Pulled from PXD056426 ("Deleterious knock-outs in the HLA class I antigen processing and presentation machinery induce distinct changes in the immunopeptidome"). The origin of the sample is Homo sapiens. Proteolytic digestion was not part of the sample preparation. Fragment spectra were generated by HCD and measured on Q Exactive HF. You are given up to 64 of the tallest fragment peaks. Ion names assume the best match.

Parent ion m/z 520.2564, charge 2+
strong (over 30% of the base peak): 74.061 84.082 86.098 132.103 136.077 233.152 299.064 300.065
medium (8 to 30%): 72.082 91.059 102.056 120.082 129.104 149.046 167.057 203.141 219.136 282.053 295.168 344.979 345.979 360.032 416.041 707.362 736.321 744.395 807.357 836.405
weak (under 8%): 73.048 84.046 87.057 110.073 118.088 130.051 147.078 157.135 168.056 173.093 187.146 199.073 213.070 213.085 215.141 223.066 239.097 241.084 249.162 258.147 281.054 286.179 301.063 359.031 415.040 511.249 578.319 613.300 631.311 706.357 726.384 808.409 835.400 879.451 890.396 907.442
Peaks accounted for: 132.103 [y1+ +L], 233.152 [y2+ +T], 258.147 [b2+ +KE], 736.321 [b6+], 807.357 [b7+ +A], 215.141 [y2-H2O+], 286.179 [y3-H2O+], 890.396 [b8-H2O+], 511.249 [prec-H2O++], 74.061 [Imm-T], 84.046 [Imm-E-H2O], 84.082 [Imm-K-NH3], 86.098 [Imm-L/I], 102.056 [Imm-E], 120.082 [Imm-F]
Match: KEDFSEATL
P(correct): 0.99
Modifications: none
Mass error: +10.9 ppm
Matched intensity: 41%
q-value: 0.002
Precursor neutral mass: 1038.498 Da